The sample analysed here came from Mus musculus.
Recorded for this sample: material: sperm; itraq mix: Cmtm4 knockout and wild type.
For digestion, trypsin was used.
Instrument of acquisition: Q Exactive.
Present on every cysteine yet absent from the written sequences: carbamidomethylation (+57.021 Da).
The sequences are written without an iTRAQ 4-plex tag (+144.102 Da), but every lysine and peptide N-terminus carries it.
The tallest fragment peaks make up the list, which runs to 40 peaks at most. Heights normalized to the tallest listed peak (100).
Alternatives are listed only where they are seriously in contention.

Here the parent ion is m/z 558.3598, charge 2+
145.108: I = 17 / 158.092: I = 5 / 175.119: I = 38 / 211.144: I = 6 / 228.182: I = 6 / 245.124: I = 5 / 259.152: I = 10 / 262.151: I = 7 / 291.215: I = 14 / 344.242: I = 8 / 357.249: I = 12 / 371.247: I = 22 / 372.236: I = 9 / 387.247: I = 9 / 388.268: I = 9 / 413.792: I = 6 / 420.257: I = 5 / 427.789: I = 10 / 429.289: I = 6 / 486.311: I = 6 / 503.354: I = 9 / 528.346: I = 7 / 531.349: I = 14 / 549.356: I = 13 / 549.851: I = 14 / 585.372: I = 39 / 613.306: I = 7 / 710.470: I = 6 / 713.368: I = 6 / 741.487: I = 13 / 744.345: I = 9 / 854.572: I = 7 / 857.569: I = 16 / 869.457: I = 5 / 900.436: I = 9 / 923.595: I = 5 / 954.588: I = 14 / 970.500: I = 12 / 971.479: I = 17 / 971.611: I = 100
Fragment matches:
585.372,y5
175.119,y1
371.247,b4++
145.108,cleaved tag
857.569,y6
531.349,b2
549.851,parent-NH3++
549.356,parent-H2O++
741.487,b4
259.152,b1
427.789,b5++
503.354,a2
262.151,y2
854.572,b5
211.144,internal PL
429.289,y6++
158.092,y1-NH3
923.595,b6-H2O
245.124,y2-NH3
Assignment: NKPLISR - confident, 99%
Modified residues: only the fixed ones
Chemical formula: C44[13C]6H90N14[15N]2O12
Precursor mass error: -1.4 ppm
Share of listed intensity explained: 48%
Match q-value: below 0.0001
Measured neutral mass: 1114.705 Da